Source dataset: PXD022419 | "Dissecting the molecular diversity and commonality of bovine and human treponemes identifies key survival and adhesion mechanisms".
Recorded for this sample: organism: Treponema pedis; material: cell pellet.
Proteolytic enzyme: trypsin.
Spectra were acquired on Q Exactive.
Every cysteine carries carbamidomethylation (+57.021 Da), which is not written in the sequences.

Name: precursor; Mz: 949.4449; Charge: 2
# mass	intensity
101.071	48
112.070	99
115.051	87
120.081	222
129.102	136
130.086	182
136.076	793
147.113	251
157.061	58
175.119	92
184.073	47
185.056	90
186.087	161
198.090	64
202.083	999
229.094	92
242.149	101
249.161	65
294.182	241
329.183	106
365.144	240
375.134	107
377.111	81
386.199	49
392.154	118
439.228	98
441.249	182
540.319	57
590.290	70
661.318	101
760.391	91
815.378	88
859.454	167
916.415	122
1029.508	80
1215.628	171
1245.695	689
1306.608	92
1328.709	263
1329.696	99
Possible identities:
#1 SNYLNNYLTCDVFFK [99%]
Molecular formula: C87H124N20O26S; Monoisotopic mass: 1896.8716 Da; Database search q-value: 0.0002; Measured neutral mass: 1896.875 Da
Assigned peaks:
147.113	y1 +K
294.182	y2 +F
441.249	y3 +F
540.319	y4 +V
815.378	y6 +CD
916.415	y7 +T
1029.508	y8 +L
1306.608	y10 +NY
202.083	b2 +SN
365.144	b3 +Y
129.102	y1-H2O
130.086	y1-NH3
184.073	b2-H2O
185.056	b2-NH3
229.094	internal-NN
375.134	internal-CDV
377.111	internal-TCD
392.154	internal-NNY
120.081	imm(F)
136.076	imm(Y)
Looks chimeric with: QSLQIIENIVVAGTGAER (2+, m/z 949.52): y1 175.119, b3 329.183, y6 590.290, y8 760.391, y12 1215.628, y13 1328.709